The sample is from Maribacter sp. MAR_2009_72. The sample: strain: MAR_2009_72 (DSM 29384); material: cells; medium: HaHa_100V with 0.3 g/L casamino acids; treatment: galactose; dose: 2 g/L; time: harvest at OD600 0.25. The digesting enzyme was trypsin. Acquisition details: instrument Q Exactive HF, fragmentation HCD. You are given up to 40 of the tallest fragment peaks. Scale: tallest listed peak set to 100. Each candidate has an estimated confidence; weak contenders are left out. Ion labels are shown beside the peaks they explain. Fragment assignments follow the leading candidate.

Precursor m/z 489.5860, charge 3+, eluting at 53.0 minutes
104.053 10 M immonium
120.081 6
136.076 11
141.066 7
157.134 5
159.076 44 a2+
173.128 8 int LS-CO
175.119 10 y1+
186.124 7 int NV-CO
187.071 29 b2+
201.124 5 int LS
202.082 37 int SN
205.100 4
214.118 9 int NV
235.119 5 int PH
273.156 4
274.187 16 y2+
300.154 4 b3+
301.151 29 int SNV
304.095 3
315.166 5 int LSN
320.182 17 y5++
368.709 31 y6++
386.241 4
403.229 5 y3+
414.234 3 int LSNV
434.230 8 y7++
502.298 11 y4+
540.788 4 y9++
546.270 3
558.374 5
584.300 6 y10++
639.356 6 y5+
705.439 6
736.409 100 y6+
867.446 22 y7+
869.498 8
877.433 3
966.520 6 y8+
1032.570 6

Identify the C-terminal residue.
Arginine, R.

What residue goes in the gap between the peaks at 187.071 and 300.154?
The two peaks differ by 113.083; this matches leucine or isoleucine (L/I), residue mass 113.084.

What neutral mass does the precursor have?
1465.736 Da; that is (m/z − 1.00728) times 3.

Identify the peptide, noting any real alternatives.
DALSNVMPHVEVR (confidence 99%)

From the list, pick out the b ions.
b2 and b3.